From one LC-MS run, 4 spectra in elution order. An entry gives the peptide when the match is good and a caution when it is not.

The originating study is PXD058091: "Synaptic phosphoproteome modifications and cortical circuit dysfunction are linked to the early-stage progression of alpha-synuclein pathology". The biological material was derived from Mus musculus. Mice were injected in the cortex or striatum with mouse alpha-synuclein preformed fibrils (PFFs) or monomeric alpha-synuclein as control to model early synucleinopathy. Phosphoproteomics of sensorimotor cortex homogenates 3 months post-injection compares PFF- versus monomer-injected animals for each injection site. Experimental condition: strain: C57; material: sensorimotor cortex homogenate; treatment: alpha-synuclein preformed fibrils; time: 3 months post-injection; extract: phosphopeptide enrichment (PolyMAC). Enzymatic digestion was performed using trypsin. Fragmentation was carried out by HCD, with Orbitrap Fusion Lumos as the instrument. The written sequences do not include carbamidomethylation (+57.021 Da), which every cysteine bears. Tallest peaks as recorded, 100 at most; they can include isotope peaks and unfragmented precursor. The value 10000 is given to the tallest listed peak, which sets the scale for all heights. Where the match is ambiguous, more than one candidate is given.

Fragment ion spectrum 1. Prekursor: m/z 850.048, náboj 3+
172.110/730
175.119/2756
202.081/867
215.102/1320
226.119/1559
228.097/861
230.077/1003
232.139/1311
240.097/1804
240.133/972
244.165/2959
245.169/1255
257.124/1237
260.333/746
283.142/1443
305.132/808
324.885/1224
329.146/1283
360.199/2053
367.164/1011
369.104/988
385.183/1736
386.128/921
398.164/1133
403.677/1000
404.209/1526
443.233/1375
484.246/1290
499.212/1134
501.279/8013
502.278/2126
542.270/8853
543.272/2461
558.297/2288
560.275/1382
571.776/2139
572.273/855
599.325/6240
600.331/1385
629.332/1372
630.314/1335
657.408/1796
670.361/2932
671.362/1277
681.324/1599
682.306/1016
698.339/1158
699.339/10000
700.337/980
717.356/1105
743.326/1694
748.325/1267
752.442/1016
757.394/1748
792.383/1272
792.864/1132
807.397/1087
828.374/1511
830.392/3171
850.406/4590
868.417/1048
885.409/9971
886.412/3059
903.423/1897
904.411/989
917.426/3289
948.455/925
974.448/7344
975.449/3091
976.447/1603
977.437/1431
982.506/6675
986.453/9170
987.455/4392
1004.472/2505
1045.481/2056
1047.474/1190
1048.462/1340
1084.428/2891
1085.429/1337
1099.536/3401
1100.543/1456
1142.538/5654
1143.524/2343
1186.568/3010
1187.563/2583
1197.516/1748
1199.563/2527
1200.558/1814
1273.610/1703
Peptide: RSTAGS[+79.9663]PPAAAGSGTGPAGSCAPAAGAGR
Chance of being right: 70%
Close rivals: RS[+79.9663]TAGSPPAAAGSGTGPAGSCAPAAGAGR (confidence 10%); RST[+79.9663]AGSPPAAAGSGTGPAGSCAPAAGAGR (confidence 5%)
Ion assignments (first sequence): y1+ at 175.119; y2+ at 232.139; y4+ at 360.199; y7+ at 599.325; y8+ at 670.361; y9+ at 830.392; y10+ at 917.426; y11+ at 974.448; y12+ at 1045.481; y13+ at 1142.538; y13++ at 571.776; y14+ at 1199.563; b11+ at 1047.474; b6-H3PO4+ at 542.270; b9-H3PO4+ at 807.397; b9-H3PO4++ at 404.209; b17-H2O++ at 743.326; GSG internal at 202.081; GPA internal at 226.119; PAA internal at 240.133; AGAG internal at 257.124; GPAG internal at 283.142; b6-H3PO4+ isotope at 543.272; y13++ isotope at 572.273; y7+ isotope at 600.331; y8+ isotope at 671.362; y11+ isotope at 975.449; y11+ 2nd isotope at 976.447; y14+ isotope at 1200.558

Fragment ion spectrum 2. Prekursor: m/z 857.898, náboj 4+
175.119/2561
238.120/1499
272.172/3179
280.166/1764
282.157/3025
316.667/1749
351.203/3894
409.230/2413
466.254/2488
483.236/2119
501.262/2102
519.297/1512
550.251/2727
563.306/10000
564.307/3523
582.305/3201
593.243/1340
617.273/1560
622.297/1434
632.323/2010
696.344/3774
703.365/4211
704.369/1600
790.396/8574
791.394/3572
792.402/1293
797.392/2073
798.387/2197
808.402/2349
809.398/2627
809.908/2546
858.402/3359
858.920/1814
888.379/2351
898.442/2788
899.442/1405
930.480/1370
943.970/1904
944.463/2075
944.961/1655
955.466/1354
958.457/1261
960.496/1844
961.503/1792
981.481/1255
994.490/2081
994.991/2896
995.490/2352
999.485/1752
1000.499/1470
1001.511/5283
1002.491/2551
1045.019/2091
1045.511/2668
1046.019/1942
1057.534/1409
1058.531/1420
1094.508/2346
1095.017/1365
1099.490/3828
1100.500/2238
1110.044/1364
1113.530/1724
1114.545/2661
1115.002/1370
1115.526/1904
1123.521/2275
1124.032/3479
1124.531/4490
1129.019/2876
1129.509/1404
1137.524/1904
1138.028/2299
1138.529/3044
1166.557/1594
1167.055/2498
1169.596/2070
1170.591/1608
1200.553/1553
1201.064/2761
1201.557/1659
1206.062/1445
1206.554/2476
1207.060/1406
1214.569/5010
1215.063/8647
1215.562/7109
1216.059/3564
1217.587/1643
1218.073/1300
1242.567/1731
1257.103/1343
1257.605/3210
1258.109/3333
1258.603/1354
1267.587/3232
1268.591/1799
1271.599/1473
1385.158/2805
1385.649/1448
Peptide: RYYVNTTTNETTWERPSSSPGISAS[+79.9663]PGPHR
Chance of being right: 99%
Ion assignments: y1+ at 175.119; y3+ at 409.230; y4+ at 466.254; y5+ at 563.306; y5++ at 282.157; y8+ at 888.379; b3+ at 483.236; b4+ at 582.305; b5+ at 696.344; b6+ at 797.392; b7+ at 898.442; b8+ at 999.485; b9+ at 1113.530; b10+ at 1242.567; b15++ at 958.457; b19++ at 1137.524; b21++ at 1214.569; y6-H3PO4+ at 632.323; y6-H3PO4++ at 316.667; y7-H3PO4+ at 703.365; y8-H3PO4+ at 790.396; y10-H3PO4+ at 960.496; y11-H3PO4+ at 1057.534; y18-H3PO4++ at 943.970; y19-H3PO4++ at 994.490; y20-H3PO4++ at 1045.019; y22-H3PO4++ at 1166.557; y22-H2O++ at 1206.554; y24-H3PO4++ at 1267.587; b8-H2O+ at 981.481; b19-NH3++ at 1129.019; b21-NH3++ at 1206.062; y5+ isotope at 564.307; y7-H3PO4+ isotope at 704.369; y8-H3PO4+ isotope at 791.394; y8-H3PO4+ 2nd isotope at 792.402; b7+ isotope at 899.442; y18-H3PO4++ isotope at 944.463; y18-H3PO4++ 2nd isotope at 944.961; y10-H3PO4+ isotope at 961.503; y19-H3PO4++ isotope at 994.991; y19-H3PO4++ 2nd isotope at 995.490; y11-H3PO4+ isotope at 1058.531; b19++ isotope at 1138.028; b19++ 2nd isotope at 1138.529; y22-H3PO4++ isotope at 1167.055; y22-H2O++ isotope at 1207.060; b21++ isotope at 1215.063; b21++ 2nd isotope at 1215.562; b21++ 3rd isotope at 1216.059

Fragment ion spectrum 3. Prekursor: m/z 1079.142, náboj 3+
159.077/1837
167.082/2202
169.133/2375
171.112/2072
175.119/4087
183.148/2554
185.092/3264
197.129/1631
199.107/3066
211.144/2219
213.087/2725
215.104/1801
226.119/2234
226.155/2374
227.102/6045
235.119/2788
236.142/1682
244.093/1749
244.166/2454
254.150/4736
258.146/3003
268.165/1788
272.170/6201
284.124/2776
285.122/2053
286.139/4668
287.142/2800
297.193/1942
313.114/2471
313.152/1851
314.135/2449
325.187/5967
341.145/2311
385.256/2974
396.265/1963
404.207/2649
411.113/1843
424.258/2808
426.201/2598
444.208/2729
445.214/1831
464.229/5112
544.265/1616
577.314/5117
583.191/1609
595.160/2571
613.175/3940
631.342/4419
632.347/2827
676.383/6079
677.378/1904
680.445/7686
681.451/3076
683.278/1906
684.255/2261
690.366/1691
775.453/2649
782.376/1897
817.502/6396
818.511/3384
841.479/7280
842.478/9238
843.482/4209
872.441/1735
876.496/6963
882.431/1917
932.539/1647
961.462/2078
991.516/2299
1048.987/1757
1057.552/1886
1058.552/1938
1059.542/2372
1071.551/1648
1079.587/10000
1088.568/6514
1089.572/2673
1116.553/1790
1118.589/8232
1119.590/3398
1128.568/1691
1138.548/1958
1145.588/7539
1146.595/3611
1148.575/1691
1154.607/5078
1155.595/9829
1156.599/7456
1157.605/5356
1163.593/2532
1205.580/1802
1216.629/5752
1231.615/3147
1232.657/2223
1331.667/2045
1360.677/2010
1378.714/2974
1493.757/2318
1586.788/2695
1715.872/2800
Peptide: QDS[+79.9663]DSDVVDVEDTEQDFIGEDHPVVIPR
Chance of being right: 45%
Close rivals: QDSDS[+79.9663]DVVDVEDTEQDFIGEDHPVVIPR (confidence 35%); QDSDSDVVDVEDT[+79.9663]EQDFIGEDHPVVIPR (confidence 5%)
Ion assignments (first sequence): y1+ at 175.119; y2+ at 272.170; y3+ at 385.256; y6+ at 680.445; y7+ at 817.502; y8+ at 932.539; y10+ at 1118.589; y13+ at 1493.757; b2+ at 244.093; b3-H3PO4+ at 313.114; y6+ isotope at 681.451; y7+ isotope at 818.511; y10+ isotope at 1119.590

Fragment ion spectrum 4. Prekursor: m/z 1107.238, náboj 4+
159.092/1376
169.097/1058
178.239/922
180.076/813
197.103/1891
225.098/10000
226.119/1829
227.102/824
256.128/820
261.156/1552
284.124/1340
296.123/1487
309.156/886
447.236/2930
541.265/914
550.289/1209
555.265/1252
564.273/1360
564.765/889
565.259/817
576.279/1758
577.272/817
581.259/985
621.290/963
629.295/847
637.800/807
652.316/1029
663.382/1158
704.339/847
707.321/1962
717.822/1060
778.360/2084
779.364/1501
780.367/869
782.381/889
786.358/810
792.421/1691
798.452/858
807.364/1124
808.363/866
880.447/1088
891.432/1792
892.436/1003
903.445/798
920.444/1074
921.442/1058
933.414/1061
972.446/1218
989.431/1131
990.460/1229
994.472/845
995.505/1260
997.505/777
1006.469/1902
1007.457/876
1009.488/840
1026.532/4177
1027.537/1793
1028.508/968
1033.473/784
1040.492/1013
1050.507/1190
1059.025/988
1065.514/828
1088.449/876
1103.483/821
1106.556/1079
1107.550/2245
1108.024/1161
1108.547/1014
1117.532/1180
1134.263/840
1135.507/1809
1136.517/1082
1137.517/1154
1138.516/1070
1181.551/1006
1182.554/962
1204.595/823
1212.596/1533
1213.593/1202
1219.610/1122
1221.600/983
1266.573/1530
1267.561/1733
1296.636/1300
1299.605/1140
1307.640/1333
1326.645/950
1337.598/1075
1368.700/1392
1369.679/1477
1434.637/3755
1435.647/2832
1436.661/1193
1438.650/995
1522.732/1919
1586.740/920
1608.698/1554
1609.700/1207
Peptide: HSPGEITGPGGHFMT[+79.9663]SDSSLTKSPESLSSPAMEDLAMEWGGK
Chance of being right: 90%
Ion assignments: y3+ at 261.156; y4+ at 447.236; y5+ at 576.279; y6+ at 707.321; y7+ at 778.360; y8+ at 891.432; y9+ at 1006.469; y10+ at 1135.507; y11+ at 1266.573; y12+ at 1337.598; y13+ at 1434.637; y13++ at 717.822; y15+ at 1608.698; b2+ at 225.098; b6+ at 621.290; b11+ at 990.460; b12++ at 564.273; b13++ at 637.800; y9-NH3+ at 989.431; b7-H2O+ at 704.339; b11-H2O+ at 972.446; b12-H2O++ at 555.265; a2+ at 197.103; TGP internal at 256.128; PGE internal at 284.124; immonium W at 159.092; y7+ isotope at 779.364; y7+ 2nd isotope at 780.367; y8+ isotope at 892.436; y10+ isotope at 1136.517; y10+ 2nd isotope at 1137.517; y10+ 3rd isotope at 1138.516; y13+ isotope at 1435.647; y13+ 2nd isotope at 1436.661; y15+ isotope at 1609.700